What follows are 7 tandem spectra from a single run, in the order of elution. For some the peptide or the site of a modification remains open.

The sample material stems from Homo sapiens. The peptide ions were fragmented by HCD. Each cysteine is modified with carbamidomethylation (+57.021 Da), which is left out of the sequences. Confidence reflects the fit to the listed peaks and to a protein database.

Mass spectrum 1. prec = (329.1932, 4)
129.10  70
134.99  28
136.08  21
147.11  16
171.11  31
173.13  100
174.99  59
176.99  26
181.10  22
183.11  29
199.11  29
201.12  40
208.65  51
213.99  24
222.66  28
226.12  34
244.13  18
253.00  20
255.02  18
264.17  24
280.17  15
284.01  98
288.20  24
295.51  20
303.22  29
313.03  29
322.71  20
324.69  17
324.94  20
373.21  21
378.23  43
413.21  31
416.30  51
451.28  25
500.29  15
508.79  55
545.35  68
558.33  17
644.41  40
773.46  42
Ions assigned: 147.11 y1, 303.22 y2, 416.30 y3, 208.65 y3++, 545.35 y4, 644.41 y5, 322.71 y5++, 773.46 y6, 451.28 y7++, 508.79 y8++, 558.33 y9++, 199.11 b2, 413.21 b4, 129.10 y1-H2O, 264.17 y4-H2O++, 378.23 y6-H2O++, 181.10 b2-H2O, 280.17 b3-H2O, 171.11 a2, 324.69 p-H2O++++, 173.13 internal TV-CO, 183.11 internal TV-H2O, 201.12 internal TV, 244.13 internal DK, 324.94 p-H2O++++ iso1
Best hit: PTVDKEVEIRK, 99%
Modified residues: none
Molecular formula: C57H100N16O19
Calculated monoisotopic mass: 1312.7351 Da
Precursor mass error: +6.6 ppm
Explained intensity: 66%
Source protein: CDK-activating kinase assembly factor MAT1 (MNAT1, P51948)
Observed mass: 1312.744 Da
Order not fixed by the main ion series: P1-T2

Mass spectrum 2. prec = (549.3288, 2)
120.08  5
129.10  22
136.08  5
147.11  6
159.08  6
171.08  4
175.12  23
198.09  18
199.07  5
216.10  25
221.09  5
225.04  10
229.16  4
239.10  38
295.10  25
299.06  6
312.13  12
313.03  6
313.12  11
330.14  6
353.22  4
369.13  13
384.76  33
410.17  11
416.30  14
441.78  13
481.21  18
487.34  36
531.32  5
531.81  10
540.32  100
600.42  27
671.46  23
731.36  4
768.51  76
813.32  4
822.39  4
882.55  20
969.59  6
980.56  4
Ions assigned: 175.12 y1, 416.30 y3, 487.34 y4, 600.42 y5, 671.46 y6, 768.51 y7, 384.76 y7++, 882.55 y8, 441.78 y8++, 969.59 y9, 216.10 b2, 330.14 b3, 198.09 b2-H2O, 199.07 b2-NH3, 312.13 b3-H2O, 313.12 b3-NH3, 410.17 b4-NH3, 481.21 b5-NH3, 540.32 p-H2O++, 353.22 internal PALA
Best hit: QSNPALAIKR, 99%
Modified residues: none
Molecular formula: C47H84N16O14
Calculated monoisotopic mass: 1096.6353 Da
Precursor mass error: +7.1 ppm
Explained intensity: 72%
Source protein: Cyclin-dependent kinase 7 (CDK7, P50613)
Observed mass: 1096.643 Da
Order not fixed by the main ion series: I8-K9

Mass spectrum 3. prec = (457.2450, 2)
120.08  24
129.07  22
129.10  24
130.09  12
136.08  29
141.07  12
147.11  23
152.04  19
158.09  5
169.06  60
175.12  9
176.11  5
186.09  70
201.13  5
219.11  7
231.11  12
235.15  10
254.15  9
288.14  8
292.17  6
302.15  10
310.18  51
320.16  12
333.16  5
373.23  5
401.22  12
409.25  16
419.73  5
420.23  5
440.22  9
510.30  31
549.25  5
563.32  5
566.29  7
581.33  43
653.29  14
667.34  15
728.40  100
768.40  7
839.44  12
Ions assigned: 147.11 y1, 310.18 y2, 409.25 y3, 510.30 y4, 581.33 y5, 728.40 y6, 186.09 b2, 333.16 b3, 129.10 y1-H2O, 130.09 y1-NH3, 292.17 y2-H2O, 563.32 y5-H2O, 839.44 y7-NH3, 419.73 y7-H2O++, 169.06 b2-NH3, 158.09 a2, 201.13 internal TV, 219.11 internal FA, 302.15 internal FAT-H2O, 320.16 internal FAT, 120.08 imm(F), 136.08 imm(Y)
Best hit: GQFATVYK, 99%
Modified residues: none
Molecular formula: C43H64N10O12
Calculated monoisotopic mass: 912.4705 Da
Precursor mass error: +5.4 ppm
Explained intensity: 75%
Source protein: Cyclin-dependent kinase 7 (CDK7, P50613)
Observed mass: 912.475 Da
Order not fixed by the main ion series: G1-Q2

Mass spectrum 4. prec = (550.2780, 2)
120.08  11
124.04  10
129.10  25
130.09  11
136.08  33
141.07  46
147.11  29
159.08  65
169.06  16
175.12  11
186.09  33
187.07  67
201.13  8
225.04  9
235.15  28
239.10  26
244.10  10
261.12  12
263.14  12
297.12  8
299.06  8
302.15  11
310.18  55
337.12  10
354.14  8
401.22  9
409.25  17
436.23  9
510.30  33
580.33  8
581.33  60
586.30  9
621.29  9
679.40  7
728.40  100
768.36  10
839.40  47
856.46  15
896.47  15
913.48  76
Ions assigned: 147.11 y1, 310.18 y2, 409.25 y3, 510.30 y4, 581.33 y5, 728.40 y6, 856.46 y7, 913.48 y8, 187.07 b2, 244.10 b3, 129.10 y1-H2O, 130.09 y1-NH3, 169.06 b2-H2O, 354.14 b4-H2O, 159.08 a2, 186.09 internal GQ, 201.13 internal TV, 235.15 internal VY-CO, 263.14 internal VY, 120.08 imm(F), 136.08 imm(Y)
Best hit: GEGQFATVYK, 99%
Modified residues: none
Molecular formula: C50H74N12O16
Calculated monoisotopic mass: 1098.5346 Da
Precursor mass error: +6.2 ppm
Explained intensity: 72%
Source protein: Cyclin-dependent kinase 7 (CDK7, P50613)
Observed mass: 1098.541 Da
Order not fixed by the main ion series: G1-E2

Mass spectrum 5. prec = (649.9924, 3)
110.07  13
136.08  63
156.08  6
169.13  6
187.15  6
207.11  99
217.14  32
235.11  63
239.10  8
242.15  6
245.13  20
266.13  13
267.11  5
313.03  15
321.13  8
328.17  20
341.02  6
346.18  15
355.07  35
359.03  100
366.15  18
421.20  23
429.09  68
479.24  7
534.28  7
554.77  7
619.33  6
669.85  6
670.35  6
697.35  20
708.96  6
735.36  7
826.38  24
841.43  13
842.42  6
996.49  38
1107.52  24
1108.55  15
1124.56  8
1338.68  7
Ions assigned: 156.08 y1, 421.20 y3, 534.28 y4, 697.35 y5, 826.38 y6, 996.49 y8, 1124.56 y9, 619.33 y10++, 1338.68 y11, 669.85 y11++, 735.36 y12++, 235.11 b2, 366.15 b3, 479.24 b4, 266.13 y2-H2O, 267.11 y2-NH3, 1107.52 y9-NH3, 207.11 a2, 217.14 internal ML-CO, 242.15 internal LQ, 245.13 internal ML, 328.17 internal LMT-H2O, 346.18 internal LMT, 110.07 imm(H), 136.08 imm(Y), 670.35 y11++ iso1
Best hit: AYMLMTLQGLEYLHQH, 99%
Modified residues: none
Molecular formula: C88H134N22O24S2
Calculated monoisotopic mass: 1946.9383 Da
Precursor mass error: +8.8 ppm
Explained intensity: 65%
Source protein: Cyclin-dependent kinase 7 (CDK7, P50613)
Observed mass: 1946.955 Da
Order not fixed by the main ion series: A1-Y2, G9-L10, H14-Q15

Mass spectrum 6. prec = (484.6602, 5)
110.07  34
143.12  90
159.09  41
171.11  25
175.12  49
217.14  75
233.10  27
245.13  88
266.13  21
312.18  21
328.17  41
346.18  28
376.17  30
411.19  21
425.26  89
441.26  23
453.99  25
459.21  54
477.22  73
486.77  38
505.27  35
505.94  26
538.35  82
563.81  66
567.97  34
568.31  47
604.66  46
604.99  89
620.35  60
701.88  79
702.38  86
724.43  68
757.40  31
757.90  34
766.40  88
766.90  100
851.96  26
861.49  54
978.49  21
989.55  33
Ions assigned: 175.12 y1, 312.18 y2, 425.26 y3, 538.35 y4, 724.43 y5, 861.49 y6, 989.55 y7, 563.81 y8++, 620.35 y9++, 701.88 y10++, 766.40 y11++, 567.97 y13+++, 245.13 b2, 376.17 b3, 477.22 b4, 757.40 y11-H2O++, 757.90 y11-NH3++, 459.21 b4-H2O, 217.14 a2, 143.12 internal GL-CO, 171.11 internal GL, 233.10 internal MT, 266.13 internal HQ, 328.17 internal LMT-H2O, 346.18 internal LMT, 110.07 imm(H), 159.09 imm(W), 568.31 y13+++ iso1, 702.38 y10++ iso1, 766.90 y11++ iso1
Best hit: MLMTLQGLEYLHQHWILHR, 99%
Modified residues: none
Molecular formula: C111H171N31O26S2
Calculated monoisotopic mass: 2418.2453 Da
Precursor mass error: +8.0 ppm
Explained intensity: 83%
Source protein: Cyclin-dependent kinase 7 (CDK7, P50613)
Observed mass: 2418.265 Da
Order not fixed by the main ion series: M1-L2, L5-Q6, G7-L8

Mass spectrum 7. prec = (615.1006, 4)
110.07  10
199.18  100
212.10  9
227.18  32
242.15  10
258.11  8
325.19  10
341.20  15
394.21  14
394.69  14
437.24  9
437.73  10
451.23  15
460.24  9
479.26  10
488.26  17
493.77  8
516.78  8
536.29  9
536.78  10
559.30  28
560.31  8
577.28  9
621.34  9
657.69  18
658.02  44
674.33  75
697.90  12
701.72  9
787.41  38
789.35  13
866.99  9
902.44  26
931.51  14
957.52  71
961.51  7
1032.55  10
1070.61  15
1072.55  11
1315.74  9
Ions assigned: 341.20 y3, 488.26 y4, 559.30 y5, 674.33 y6, 787.41 y7, 394.21 y7++, 957.52 y9, 479.26 y9++, 1070.61 y10, 697.90 y13++, 199.18 internal LL-CO, 212.10 internal PN, 227.18 internal LL, 325.19 internal PNI, 110.07 imm(H)
Best hit: IKLLQ[Deamidated]ELSHPNIIGLLDAFGHK, 35%; alternatively IKLLQELSHPNIIGLLDAFGHK picked at isotope +1, 25%; alternatively IKLLQELSHPN[Deamidated]IIGLLDAFGHK, 25%
Source protein: Cyclin-dependent kinase 7 (CDK7, P50613)
Observed mass: 2456.373 Da